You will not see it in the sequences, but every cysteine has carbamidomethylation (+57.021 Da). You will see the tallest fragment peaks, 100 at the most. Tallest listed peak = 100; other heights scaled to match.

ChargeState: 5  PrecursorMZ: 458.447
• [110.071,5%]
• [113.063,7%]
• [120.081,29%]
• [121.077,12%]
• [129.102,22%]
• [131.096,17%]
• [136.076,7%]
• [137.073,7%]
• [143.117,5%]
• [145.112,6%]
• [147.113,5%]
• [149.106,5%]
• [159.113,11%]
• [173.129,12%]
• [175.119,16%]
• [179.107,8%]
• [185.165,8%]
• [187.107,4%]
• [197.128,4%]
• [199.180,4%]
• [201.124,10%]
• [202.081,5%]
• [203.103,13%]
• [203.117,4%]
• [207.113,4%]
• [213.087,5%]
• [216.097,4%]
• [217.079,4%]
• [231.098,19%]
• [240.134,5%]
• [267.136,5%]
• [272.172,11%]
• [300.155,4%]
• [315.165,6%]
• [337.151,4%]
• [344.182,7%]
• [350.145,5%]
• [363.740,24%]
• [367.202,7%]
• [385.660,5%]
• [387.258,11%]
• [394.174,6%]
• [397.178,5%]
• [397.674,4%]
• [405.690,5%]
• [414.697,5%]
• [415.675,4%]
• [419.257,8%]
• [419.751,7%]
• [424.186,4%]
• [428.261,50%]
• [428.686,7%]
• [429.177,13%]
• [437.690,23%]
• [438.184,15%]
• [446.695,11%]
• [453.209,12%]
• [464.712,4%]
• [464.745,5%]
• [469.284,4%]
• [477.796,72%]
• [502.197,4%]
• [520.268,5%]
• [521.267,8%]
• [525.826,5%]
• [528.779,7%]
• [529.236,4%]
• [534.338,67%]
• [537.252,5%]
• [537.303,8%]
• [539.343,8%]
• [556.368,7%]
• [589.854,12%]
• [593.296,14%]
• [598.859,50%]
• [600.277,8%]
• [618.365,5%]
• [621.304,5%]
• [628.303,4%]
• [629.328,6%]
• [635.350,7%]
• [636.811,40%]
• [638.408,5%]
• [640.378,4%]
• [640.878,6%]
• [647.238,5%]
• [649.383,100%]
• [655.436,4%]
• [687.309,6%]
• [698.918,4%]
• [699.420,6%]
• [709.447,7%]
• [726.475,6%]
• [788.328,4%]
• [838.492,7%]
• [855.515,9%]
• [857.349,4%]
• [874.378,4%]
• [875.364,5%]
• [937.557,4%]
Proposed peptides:
- QKDM[+15.9949]ATNSVTELVEAVKRPR - 99%
PTMs: oxidation on M4; Calculated mass: 2287.1954 Da; Bond coverage: 11 of 19; Protein: Phototropin-1 (PHOT1, O48963); Residues: 328-347; Organism: Arabidopsis thaliana; Measured neutral mass: 2287.199 Da
What each peak is: b2-H2O^2 = 120.081, SV-CO internal = 159.113, VT-CO internal = 173.129, y1 = 175.119, SV internal = 187.107, VT internal = 201.124, NS internal = 202.081, TE-CO internal = 203.103, TE-H2O internal = 213.087, TN internal = 216.097, TE internal = 231.098, b2-NH3 = 240.134, y2 = 272.172, VEA internal = 300.155, b6-H2O^2 = 337.151, TEL internal = 344.182, y6^2 = 363.740, b7-H2O^2 = 394.174, y7-H2O^2 = 419.257, y7-NH3^2 = 419.751, b8-H2O^2 = 437.690, b8-NH3^2 = 438.184, b8^2 = 446.695, y8-NH3^2 = 469.284, y8^2 = 477.796, b4-NH3 = 502.197, y9-NH3^2 = 525.826, y9^2 = 534.338, y4-NH3 = 539.343, y4 = 556.368, y10-H2O^2 = 589.854, y10^2 = 598.859, y5-NH3 = 638.408, y11-H2O^2 = 640.378, y11-H2O^2 M+1 = 640.878, y11^2 = 649.383, y5 = 655.436, y12^2 = 698.918, y12^2 M+1 = 699.420, y6-NH3 = 709.447, y6 = 726.475, b7-NH3 = 788.328, y7-NH3 = 838.492, y7 = 855.515, b8-H2O = 874.378, b8-NH3 = 875.364, y8-NH3 = 937.557

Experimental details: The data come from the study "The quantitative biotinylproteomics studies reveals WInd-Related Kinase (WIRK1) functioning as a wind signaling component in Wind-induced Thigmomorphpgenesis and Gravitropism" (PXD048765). Source species: Arabidopsis thaliana. Aerial tissue urea extraction, streptavidin enrichment of biotinylproteins, SDS-PAGE in-gel trypsin digestion, streptavidin enrichment of biotinylpeptides, C18 nanoLC, Orbitrap Fusion Lumos, HCD, data-dependent acquisition. Recorded for this sample: material: aerial parts; treatment: wind 4 m/s for 5 min; genotype: MKK2-TurboID transgenic. Spectra from Orbitrap Fusion Lumos.